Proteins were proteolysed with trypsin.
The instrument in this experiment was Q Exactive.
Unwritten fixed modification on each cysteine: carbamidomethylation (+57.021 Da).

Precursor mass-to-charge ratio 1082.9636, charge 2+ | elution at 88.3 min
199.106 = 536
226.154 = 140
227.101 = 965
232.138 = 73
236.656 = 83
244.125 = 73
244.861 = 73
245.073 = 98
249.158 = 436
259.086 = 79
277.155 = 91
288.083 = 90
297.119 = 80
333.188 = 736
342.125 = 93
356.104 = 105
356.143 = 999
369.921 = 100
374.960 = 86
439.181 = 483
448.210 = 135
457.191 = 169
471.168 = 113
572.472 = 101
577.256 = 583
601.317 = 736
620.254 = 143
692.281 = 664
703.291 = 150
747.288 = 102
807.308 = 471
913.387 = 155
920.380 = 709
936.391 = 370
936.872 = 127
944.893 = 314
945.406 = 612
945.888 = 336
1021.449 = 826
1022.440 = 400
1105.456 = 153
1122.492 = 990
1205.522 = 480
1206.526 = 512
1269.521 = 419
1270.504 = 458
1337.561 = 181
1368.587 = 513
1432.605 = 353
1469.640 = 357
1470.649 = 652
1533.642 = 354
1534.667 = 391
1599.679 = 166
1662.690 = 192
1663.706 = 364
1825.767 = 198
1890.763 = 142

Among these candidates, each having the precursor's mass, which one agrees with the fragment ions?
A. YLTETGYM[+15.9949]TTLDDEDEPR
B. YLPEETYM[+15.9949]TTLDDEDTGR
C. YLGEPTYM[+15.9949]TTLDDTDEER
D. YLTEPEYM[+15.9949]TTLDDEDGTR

B; YLPEETYM[+15.9949]TTLDDEDTGR.

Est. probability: 0.99
Fragment ions:
m/z 232.138: y(2)
m/z 333.188: y(3)
m/z 448.210: y(4)
m/z 577.256: y(5)
m/z 692.281: y(6)
m/z 807.308: y(7)
m/z 920.380: y(8)
m/z 1021.449: y(9)
m/z 1122.492: y(10)
m/z 1269.521: y(11)
m/z 1432.605: y(12)
m/z 1533.642: y(13)
m/z 1662.690: y(14)
m/z 944.893: y(16)^2+
m/z 277.155: b(2)
m/z 1105.456: y(10)-17
m/z 1205.522: y(11)-64
m/z 1368.587: y(12)-64
m/z 1469.640: y(13)-64
m/z 936.391: y(16)-17^2+
m/z 249.158: a(2)
m/z 199.106: PE-28 internal
m/z 227.101: PE internal
m/z 356.143: PEE internal
m/z 457.191: PEET internal
m/z 620.254: PEETY internal
m/z 1206.526: y(11)-64 13C
m/z 1663.706: y(14) 13C